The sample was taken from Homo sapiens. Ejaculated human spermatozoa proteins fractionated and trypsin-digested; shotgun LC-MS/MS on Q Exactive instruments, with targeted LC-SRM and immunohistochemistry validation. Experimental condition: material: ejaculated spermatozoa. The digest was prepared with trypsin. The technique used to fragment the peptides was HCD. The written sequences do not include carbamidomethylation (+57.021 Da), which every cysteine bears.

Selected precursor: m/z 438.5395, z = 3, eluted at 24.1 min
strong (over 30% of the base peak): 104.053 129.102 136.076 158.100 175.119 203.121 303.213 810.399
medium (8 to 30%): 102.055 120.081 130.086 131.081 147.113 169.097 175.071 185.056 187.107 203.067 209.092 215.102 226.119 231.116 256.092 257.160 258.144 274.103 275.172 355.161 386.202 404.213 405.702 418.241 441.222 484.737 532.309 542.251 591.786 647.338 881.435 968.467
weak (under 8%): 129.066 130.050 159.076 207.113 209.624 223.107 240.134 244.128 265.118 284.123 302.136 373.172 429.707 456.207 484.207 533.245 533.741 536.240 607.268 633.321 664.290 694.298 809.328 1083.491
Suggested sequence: MVDSAYDKEQK - firm, 99%
Mods: none
Chemical formula: C55H88N14O21S
Calculated mass: 1312.5969 Da
Share of listed intensity explained: 76%
Bond coverage: 10 of 10
Organism: Homo sapiens
What each peak is:
Imm-E: 102.06
Imm-M: 104.05
y(1)-18: 129.10
y(1)-17: 130.09
int SA-28: 131.08
Imm-Y: 136.08
y(1): 147.11
int SA: 159.08
int DS-28: 175.07
int DS-18: 185.06
int VD-28: 187.11
int DS: 203.07
a(2): 203.12
int VD: 215.10
b(2): 231.12
int DK: 244.13
int DSA-18: 256.09
y(2)-18: 257.16
y(2)-17: 258.14
int DSA: 274.10
y(2): 275.17
int VDS-18: 284.12
int VDS: 302.14
int DKE-18: 355.16
int DKE: 373.17
y(3)-18: 386.20
y(3): 404.21
y(6)^2: 405.70
y(7)^2: 441.22
y(8)^2: 484.74
y(4): 532.31
y(9)-18^2: 533.25
y(9)-17^2: 533.74
y(9)^2: 542.25
y(10)^2: 591.79
y(5): 647.34
y(6): 810.40
y(7): 881.44
y(8): 968.47
y(9): 1083.49